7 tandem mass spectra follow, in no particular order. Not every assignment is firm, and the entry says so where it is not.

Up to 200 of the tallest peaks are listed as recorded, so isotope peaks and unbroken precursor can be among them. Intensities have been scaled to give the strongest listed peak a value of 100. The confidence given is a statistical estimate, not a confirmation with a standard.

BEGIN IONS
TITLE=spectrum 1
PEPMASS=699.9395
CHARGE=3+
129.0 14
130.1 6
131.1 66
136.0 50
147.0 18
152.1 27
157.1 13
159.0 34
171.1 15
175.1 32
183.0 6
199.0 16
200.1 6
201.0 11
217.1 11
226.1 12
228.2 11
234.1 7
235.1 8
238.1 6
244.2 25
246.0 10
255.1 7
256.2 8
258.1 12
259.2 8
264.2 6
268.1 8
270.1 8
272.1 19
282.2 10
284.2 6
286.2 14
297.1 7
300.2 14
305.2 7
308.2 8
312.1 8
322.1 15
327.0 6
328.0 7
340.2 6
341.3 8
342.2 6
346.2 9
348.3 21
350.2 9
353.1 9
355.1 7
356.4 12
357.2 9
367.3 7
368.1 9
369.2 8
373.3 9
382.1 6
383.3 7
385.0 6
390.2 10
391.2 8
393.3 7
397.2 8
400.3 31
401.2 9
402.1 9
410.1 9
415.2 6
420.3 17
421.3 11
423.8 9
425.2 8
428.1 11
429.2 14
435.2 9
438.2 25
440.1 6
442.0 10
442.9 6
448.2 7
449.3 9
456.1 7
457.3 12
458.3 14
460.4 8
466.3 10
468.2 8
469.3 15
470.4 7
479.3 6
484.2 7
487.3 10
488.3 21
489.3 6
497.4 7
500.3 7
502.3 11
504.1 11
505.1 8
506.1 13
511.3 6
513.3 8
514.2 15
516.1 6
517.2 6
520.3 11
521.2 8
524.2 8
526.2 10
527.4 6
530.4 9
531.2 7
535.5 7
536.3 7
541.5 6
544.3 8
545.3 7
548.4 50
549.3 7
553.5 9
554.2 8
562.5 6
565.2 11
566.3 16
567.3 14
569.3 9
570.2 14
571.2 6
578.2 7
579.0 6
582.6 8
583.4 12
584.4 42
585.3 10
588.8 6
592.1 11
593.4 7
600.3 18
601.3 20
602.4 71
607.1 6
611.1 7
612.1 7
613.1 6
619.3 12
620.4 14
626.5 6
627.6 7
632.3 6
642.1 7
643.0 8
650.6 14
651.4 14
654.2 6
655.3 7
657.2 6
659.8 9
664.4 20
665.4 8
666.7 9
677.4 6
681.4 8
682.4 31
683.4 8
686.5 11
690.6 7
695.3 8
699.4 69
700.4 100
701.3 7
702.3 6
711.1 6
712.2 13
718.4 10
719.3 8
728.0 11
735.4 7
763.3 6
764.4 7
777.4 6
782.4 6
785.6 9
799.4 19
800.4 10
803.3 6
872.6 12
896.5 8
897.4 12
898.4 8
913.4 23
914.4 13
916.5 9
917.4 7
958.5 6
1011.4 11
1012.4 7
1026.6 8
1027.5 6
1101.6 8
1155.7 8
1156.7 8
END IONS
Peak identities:
y1 +R: 175.1
y2²⁺ +K: 152.1
y3 +P: 400.3
y5 +DS(+79.97): 682.4
y7 +SQ: 897.4
y8 +N: 1011.4
y12²⁺: 735.4
b2 +SA: 159.0
b3 +S: 246.0
y4-H3PO4: 469.3
y5-H3PO4: 584.4
y7-H3PO4: 799.4
a2: 131.1
y8-H3PO4 or b17-H3PO4²⁺: 913.4
y3 13C: 401.2
y4-H3PO4 13C: 470.4
y5-H3PO4 13C: 585.3
y5 13C: 683.4
y7-H3PO4 13C: 800.4
y8 13C: 1012.4
Possible sequences:
* SASS(+79.97)DTSEELNSQDS(+79.97)PKR	40%
* SAS(+79.97)SDTSEELNSQDS(+79.97)PKR	20%
* SASSDT(+79.97)SEELNSQDS(+79.97)PKR	20%
* SASSDTS(+79.97)EELNSQDS(+79.97)PKR	10%
The fragments leave the site open.
Measured neutral mass: 2096.797 Da

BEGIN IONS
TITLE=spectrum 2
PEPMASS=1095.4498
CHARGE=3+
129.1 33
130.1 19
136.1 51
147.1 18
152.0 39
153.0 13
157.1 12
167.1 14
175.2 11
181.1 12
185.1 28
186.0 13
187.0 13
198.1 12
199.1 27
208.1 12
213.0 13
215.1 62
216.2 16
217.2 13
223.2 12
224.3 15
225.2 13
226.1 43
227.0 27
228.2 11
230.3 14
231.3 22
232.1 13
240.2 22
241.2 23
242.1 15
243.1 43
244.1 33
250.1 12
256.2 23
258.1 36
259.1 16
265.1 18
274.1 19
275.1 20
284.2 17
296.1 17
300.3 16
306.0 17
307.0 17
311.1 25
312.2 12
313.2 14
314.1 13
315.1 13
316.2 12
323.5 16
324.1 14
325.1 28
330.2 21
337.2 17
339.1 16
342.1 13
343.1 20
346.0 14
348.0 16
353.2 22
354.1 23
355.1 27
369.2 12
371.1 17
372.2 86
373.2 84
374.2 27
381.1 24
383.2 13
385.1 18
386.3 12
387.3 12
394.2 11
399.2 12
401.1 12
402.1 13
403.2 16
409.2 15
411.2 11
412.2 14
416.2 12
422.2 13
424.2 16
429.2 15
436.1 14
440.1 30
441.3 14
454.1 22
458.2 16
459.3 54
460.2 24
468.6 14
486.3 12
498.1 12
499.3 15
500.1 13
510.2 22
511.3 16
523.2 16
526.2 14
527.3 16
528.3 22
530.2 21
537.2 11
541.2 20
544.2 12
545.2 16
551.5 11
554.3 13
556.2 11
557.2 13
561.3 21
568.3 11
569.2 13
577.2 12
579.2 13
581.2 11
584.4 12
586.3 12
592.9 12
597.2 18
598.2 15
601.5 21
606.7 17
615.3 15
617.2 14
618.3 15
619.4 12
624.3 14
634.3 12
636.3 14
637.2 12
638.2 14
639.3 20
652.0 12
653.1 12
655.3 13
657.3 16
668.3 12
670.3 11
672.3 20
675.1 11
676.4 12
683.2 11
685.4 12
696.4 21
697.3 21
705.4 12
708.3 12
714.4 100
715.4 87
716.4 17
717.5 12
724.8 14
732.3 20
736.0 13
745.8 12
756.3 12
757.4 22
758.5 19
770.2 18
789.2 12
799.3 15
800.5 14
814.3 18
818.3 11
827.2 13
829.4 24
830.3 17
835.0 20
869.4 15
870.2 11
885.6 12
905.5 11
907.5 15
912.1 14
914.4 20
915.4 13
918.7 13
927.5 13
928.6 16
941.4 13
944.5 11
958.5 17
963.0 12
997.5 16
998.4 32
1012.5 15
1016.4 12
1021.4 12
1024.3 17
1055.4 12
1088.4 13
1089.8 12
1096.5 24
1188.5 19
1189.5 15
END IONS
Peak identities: none
Possible sequences: unassigned
Measured neutral mass: 3283.328 Da

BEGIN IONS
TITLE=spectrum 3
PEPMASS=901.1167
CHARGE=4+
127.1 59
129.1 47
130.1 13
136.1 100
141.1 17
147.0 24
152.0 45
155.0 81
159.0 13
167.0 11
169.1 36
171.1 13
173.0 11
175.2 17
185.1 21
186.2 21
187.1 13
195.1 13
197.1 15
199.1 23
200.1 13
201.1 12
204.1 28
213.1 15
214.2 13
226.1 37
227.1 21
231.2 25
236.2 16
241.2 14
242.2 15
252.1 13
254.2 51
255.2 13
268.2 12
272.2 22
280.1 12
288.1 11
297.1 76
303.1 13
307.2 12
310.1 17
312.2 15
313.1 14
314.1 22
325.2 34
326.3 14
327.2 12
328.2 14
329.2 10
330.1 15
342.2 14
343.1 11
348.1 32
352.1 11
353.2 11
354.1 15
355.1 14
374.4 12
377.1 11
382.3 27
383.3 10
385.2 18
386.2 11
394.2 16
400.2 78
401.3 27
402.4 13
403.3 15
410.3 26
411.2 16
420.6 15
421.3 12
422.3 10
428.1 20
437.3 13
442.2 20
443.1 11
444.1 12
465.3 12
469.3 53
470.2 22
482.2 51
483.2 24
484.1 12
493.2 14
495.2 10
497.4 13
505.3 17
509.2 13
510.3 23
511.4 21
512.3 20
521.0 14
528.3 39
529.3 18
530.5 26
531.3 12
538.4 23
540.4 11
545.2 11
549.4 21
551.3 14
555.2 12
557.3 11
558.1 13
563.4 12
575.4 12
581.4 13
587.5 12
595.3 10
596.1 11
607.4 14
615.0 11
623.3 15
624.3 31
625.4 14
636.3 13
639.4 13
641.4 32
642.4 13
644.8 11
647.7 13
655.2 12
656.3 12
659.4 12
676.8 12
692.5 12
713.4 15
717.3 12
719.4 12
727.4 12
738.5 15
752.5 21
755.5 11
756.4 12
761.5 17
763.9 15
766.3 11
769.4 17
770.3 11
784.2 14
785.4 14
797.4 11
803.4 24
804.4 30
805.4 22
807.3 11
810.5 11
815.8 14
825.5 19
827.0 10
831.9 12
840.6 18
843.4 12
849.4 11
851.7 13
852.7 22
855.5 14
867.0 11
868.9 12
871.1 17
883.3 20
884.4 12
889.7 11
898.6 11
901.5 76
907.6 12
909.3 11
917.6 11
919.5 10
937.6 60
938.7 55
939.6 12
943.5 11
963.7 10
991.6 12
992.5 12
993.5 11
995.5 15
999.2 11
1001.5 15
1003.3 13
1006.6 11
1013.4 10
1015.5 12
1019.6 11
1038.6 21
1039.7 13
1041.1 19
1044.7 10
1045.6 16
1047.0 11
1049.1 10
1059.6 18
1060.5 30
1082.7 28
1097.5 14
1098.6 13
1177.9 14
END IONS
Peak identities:
y1 +K: 147.0
y2 +G: 204.1
y3 +V: 303.1
y3²⁺: 152.0
y4 +P: 400.2
y5 +K: 528.3
y6 +I: 641.4
y7 +Q: 769.4
y8 +A: 840.6
y9 +P: 937.6
y9²⁺: 469.3
y10 +T: 1038.6
b2 +GP: 155.0
b3 +V: 254.2
b4 +A: 325.2
b7 +GTG: 540.4
y1-H2O: 129.1
b3-H2O: 236.2
b4-H2O: 307.2
b6-H2O: 465.3
b9-H2O: 766.3
a2: 127.1
a3: 226.1
y4 13C: 401.3
y5 13C: 529.3
y6 13C: 642.4
y7 13C: 770.3
y10 13C: 1039.7
Possible sequences:
* GPVAGTGEDSES(+79.97)SSKEES(+79.97)DS(+79.97)EEETPAQIKPVGK	10%
* GPVAGTGEDSESSS(+79.97)KEES(+79.97)DS(+79.97)EEETPAQIKPVGK	10%
* GPVAGTGEDSESS(+79.97)SKEES(+79.97)DS(+79.97)EEETPAQIKPVGK	10%
* GPVAGTGEDS(+79.97)ESSSKEES(+79.97)DS(+79.97)EEETPAQIKPVGK	5%
* none of these	65%
The fragments leave the site open.
Measured neutral mass: 3600.438 Da

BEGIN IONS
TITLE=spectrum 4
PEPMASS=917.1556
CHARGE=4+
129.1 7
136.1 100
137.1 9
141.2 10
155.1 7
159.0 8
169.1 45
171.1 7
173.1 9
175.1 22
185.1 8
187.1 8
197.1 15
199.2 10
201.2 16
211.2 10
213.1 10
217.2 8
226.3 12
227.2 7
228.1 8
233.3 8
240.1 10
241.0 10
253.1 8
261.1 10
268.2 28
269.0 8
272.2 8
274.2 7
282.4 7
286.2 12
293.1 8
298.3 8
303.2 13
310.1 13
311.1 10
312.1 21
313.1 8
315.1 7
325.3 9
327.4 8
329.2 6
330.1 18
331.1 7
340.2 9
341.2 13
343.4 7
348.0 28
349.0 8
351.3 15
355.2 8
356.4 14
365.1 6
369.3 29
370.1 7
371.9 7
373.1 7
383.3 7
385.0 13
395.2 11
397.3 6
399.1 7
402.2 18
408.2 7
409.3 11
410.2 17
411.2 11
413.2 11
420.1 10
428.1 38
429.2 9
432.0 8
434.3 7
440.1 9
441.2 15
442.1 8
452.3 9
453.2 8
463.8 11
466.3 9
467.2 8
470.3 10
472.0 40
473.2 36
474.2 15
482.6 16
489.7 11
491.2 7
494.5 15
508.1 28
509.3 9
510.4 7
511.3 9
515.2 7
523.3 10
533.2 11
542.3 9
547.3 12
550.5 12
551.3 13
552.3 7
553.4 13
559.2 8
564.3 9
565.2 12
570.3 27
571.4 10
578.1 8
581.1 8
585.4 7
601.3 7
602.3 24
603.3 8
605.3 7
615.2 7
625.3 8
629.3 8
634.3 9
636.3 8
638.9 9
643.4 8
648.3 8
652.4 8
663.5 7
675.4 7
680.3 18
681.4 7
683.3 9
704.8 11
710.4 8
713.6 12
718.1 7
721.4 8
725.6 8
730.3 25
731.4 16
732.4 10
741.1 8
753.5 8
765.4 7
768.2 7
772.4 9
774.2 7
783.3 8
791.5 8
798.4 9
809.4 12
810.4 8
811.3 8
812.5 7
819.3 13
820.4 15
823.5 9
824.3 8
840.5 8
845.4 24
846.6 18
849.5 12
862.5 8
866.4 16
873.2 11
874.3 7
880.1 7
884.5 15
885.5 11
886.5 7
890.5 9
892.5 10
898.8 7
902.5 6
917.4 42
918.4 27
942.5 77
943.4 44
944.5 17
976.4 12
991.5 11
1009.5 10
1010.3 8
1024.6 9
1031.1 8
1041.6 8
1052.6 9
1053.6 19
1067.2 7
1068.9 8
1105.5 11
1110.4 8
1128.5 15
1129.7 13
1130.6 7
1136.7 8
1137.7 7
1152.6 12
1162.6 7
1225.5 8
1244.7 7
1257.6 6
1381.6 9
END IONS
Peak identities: none
Possible sequences: not identified
Measured neutral mass: 3664.593 Da

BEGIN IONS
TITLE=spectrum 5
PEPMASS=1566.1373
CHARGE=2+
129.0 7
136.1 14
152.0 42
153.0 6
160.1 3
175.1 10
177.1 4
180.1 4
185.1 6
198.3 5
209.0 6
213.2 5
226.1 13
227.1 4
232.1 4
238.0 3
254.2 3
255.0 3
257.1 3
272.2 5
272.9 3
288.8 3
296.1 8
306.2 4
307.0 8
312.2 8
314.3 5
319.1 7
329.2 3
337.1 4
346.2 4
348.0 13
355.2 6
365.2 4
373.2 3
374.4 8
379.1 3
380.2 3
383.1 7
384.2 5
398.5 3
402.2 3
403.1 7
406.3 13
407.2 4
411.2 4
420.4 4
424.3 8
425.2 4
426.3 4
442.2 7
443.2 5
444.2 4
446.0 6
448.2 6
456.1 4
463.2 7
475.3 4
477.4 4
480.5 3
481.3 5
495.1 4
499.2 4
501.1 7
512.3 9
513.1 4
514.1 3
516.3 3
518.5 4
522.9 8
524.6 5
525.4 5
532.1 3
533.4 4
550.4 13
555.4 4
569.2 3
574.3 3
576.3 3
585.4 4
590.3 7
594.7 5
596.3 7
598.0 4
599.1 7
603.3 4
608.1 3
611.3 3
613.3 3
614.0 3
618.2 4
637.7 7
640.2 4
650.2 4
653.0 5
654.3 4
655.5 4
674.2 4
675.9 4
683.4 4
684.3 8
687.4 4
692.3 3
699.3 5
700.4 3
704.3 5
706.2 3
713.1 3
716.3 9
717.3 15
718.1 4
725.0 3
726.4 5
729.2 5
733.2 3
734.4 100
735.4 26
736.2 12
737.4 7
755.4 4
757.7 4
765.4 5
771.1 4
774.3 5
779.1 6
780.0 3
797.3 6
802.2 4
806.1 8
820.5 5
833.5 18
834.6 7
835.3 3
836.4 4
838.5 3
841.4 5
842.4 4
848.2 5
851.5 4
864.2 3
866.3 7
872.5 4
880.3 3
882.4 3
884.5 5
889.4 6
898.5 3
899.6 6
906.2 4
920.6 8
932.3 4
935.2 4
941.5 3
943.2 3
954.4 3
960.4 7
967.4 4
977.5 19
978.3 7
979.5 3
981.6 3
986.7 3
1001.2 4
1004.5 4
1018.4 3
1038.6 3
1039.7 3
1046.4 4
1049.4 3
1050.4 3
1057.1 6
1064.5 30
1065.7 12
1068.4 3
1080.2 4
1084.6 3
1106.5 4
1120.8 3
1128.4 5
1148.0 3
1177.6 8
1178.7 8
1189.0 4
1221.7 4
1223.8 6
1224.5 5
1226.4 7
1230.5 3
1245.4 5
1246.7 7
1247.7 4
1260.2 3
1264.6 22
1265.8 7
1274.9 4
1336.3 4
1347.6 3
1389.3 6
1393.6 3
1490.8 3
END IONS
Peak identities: none
Possible sequences: unknown
Measured neutral mass: 3130.260 Da

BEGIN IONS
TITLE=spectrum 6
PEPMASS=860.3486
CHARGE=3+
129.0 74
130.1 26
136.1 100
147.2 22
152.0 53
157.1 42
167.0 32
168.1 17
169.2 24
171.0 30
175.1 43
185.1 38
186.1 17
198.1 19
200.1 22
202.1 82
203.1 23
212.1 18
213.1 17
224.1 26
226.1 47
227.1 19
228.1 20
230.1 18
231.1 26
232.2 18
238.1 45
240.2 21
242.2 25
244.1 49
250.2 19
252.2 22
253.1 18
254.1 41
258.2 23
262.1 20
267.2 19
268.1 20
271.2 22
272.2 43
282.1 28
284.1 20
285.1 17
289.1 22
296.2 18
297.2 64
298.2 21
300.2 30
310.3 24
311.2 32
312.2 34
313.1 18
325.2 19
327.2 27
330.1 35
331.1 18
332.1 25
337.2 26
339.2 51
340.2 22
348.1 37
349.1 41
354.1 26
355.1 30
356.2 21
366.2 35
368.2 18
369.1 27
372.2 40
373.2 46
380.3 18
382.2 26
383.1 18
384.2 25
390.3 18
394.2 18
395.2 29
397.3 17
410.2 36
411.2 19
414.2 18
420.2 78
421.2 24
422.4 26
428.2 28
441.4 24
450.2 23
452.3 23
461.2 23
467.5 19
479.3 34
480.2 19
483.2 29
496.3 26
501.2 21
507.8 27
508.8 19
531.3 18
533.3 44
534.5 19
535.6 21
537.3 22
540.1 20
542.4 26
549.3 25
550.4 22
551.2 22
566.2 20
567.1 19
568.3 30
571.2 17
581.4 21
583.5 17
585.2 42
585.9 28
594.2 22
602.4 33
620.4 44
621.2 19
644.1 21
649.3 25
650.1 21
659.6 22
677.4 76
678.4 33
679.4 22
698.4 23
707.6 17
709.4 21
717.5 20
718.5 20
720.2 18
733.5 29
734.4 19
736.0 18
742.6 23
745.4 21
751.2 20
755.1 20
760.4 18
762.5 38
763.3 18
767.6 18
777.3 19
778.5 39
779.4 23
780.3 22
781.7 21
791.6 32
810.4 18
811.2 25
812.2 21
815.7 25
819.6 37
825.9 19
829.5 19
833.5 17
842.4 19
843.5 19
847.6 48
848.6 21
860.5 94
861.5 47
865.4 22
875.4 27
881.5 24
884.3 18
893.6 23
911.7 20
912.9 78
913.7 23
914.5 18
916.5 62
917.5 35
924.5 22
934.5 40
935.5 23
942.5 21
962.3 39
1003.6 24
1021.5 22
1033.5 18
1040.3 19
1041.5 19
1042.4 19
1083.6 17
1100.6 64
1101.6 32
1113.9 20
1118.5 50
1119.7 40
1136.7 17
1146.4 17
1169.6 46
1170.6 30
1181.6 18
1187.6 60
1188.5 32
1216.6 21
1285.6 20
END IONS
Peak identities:
y1 +R: 175.1
y2 +S: 262.1
y3 +S: 349.1
y4 +A: 420.2
y5 +I: 533.3
y6 +S: 620.4
y7 +G: 677.4
y8 +T: 778.5
y12: 1216.6
b2 +S(+79.97)N: 282.1
b3 +S: 369.1
y1-H2O: 157.1
y10-H3PO4: 934.5
y11-H3PO4: 1021.5
y13-H3PO4: 1285.6
b4-H3PO4: 372.2
b5-H3PO4: 501.2
a2: 254.1
y4 13C: 421.2
y5 13C: 534.5
y6 13C: 621.2
y7 13C: 678.4
y8 13C: 779.4
y10-H3PO4 13C: 935.5
Possible sequences:
* S(+79.97)NSTETLSPAKS(+79.97)PSSS(+79.97)TGSIASSR	30%
* SNSTETLS(+79.97)PAKS(+79.97)PSSST(+79.97)GSIASSR	25%
* S(+79.97)NSTETLSPAKS(+79.97)PSS(+79.97)STGSIASSR	10%
* S(+79.97)NSTETLSPAKS(+79.97)PS(+79.97)SSTGSIASSR	5%
* none of these	30%
The fragments leave the site open.
Measured neutral mass: 2578.024 Da

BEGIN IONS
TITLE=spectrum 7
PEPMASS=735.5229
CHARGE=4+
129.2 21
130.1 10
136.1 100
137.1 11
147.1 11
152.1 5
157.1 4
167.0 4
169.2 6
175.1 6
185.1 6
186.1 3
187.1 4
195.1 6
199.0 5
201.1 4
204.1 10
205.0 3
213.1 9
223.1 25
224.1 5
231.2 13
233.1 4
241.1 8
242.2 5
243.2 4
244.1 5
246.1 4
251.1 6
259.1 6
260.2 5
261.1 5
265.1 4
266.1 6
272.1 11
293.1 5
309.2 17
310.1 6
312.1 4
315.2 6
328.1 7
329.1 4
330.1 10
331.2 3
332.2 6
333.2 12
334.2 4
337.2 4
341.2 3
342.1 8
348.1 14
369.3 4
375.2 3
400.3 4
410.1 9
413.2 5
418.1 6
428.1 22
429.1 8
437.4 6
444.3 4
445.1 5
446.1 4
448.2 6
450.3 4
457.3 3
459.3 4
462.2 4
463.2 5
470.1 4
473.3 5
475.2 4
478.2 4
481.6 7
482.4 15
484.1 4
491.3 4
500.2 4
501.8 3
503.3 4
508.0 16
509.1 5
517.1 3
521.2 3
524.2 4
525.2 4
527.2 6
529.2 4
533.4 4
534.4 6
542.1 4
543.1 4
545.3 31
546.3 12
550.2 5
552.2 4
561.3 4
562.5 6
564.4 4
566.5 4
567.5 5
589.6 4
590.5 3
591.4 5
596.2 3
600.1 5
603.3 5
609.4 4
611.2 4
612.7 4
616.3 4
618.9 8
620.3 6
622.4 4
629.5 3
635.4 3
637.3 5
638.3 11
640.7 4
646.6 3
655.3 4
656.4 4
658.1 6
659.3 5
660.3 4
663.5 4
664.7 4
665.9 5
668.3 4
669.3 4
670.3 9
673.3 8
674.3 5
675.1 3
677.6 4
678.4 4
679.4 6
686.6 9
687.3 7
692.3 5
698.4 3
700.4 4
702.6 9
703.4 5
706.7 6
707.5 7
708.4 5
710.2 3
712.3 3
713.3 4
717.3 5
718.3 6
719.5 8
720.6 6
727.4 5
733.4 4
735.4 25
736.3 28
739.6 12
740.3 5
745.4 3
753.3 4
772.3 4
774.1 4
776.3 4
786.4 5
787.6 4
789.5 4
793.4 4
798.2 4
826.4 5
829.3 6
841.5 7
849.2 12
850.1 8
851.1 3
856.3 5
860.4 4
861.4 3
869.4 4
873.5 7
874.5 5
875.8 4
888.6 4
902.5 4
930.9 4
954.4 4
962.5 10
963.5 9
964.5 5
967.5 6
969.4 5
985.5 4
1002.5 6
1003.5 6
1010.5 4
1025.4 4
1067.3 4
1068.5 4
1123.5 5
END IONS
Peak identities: none
Possible sequences: unidentified
Measured neutral mass: 2938.062 Da

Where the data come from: Sample from Mus musculus. The instrument in this experiment was Orbitrap Fusion Lumos. Low-resolution MS/MS; allow 0.5 m/z on fragment masses.